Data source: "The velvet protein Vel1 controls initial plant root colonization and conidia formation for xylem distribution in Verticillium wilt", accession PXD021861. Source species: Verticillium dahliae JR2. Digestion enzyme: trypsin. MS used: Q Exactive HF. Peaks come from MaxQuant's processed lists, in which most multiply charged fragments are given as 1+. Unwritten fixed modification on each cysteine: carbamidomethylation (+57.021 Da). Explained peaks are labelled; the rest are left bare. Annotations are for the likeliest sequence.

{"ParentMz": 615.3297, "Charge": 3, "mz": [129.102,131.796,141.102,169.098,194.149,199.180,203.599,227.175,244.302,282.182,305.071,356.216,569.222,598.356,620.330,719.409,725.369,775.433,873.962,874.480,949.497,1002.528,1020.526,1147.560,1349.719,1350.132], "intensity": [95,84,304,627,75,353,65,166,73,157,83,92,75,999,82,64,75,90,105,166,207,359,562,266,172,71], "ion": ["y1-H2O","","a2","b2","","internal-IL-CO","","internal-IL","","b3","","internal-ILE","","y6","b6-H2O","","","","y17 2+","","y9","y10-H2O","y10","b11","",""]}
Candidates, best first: {"PAILENSVATEVPGPLSK, carrying a sodium ion in place of a proton (+21.982 Da) at an undetermined site": 0.40}
Neutral mass: 1842.967 Da